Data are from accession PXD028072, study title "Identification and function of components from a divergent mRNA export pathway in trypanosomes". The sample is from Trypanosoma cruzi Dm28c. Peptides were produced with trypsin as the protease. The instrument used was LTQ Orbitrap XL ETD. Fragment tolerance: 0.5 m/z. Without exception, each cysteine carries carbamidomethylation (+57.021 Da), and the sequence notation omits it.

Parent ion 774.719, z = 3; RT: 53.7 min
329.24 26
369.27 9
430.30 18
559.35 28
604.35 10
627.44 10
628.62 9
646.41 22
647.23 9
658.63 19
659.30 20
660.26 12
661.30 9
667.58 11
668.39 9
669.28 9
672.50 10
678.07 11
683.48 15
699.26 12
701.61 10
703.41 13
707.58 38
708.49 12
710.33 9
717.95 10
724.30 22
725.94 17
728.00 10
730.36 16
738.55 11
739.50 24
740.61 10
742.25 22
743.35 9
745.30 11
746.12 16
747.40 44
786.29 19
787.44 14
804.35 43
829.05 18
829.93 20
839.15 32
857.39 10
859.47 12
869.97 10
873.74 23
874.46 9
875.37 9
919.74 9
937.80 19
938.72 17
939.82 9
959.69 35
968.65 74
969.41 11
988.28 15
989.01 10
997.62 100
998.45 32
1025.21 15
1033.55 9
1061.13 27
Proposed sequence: ALAIGANTAM(+15.99)LGSM(+15.99)LAGTSETPGR (90%)
Mods: oxidation on M10 and oxidation on M14
Bond coverage: 8 of 23
Organism: Trypanosoma cruzi
Ion assignments:
329.24 26 y(3)+
369.27 9 b(4)+
430.30 18 y(4)+
559.35 28 y(5)+
604.35 10 unassigned
627.44 10 unassigned
628.62 9 unassigned
646.41 22 y(6)+
647.23 9 y(6)+ isotope
658.63 19 unassigned
659.30 20 unassigned
660.26 12 unassigned
661.30 9 unassigned
667.58 11 unassigned
668.39 9 unassigned
669.28 9 unassigned
672.50 10 unassigned
678.07 11 unassigned
683.48 15 unassigned
699.26 12 unassigned
701.61 10 unassigned
703.41 13 unassigned
707.58 38 unassigned
708.49 12 unassigned
710.33 9 unassigned
717.95 10 unassigned
724.30 22 unassigned
725.94 17 unassigned
728.00 10 unassigned
730.36 16 y(7)-NH3+
738.55 11 unassigned
739.50 24 unassigned
740.61 10 unassigned
742.25 22 unassigned
743.35 9 unassigned
745.30 11 unassigned
746.12 16 unassigned
747.40 44 y(7)+
786.29 19 unassigned
787.44 14 unassigned
804.35 43 y(8)+
829.05 18 unassigned
829.93 20 unassigned
839.15 32 b(18)++
857.39 10 unassigned
859.47 12 unassigned
869.97 10 unassigned
873.74 23 unassigned
874.46 9 unassigned
875.37 9 y(9)+
919.74 9 unassigned
937.80 19 unassigned
938.72 17 unassigned
939.82 9 unassigned
959.69 35 unassigned
968.65 74 y(20)-H2O++
969.41 11 unassigned
988.28 15 unassigned
989.01 10 unassigned
997.62 100 b(21)++
998.45 32 unassigned
1025.21 15 unassigned
1033.55 9 unassigned
1061.13 27 unassigned